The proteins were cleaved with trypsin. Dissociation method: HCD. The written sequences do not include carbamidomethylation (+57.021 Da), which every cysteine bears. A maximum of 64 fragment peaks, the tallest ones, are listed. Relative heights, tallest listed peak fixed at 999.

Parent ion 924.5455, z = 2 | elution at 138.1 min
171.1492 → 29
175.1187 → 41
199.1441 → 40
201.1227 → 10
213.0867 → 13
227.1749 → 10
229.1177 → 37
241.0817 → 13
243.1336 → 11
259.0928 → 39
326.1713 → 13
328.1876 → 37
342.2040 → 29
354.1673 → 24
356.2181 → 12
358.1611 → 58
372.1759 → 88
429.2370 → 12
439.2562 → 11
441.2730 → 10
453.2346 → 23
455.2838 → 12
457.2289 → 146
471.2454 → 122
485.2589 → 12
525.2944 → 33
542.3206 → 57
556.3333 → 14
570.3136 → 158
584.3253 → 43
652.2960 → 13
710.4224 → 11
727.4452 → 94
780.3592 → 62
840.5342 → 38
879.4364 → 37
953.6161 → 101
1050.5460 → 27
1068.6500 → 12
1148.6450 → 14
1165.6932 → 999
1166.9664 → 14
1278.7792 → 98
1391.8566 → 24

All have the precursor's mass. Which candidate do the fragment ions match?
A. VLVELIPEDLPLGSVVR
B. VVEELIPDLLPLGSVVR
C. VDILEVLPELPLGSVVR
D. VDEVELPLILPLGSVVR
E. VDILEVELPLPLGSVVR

VVEELIPDLLPLGSVVR, listed as B. Matched b and y ions: 4 for A, 12 for B, 7 for C, 4 for D and 7 for E.

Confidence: confident
Annotation: a2 at 171.1492 | y1 at 175.1187 | b2 at 199.1441 | int VE-CO at 201.1227 | int PD at 213.0867 | int LI at 227.1749 | int VE at 229.1177 | int EE-H2O at 241.0817 | int EL at 243.1336 | int EE at 259.0928 | int IPD at 326.1713 | b3 at 328.1876 | int DLL at 342.2040 | int EEL-H2O at 354.1673 | int ELI at 356.2181 | int VEE at 358.1611 | int EEL at 372.1759 | a4 at 429.2370 | int LIPD at 439.2562 | b4 at 457.2289 | int VEEL at 471.2454 | int EELI at 485.2589 | a5 at 542.3206 | b5 at 570.3136 | y7-NH3 at 710.4224 | y7 at 727.4452 | y8 at 840.5342 | y9 at 953.6161 | y10 at 1068.6500 | y11 at 1165.6932 | y12 at 1278.7792 | y13 at 1391.8566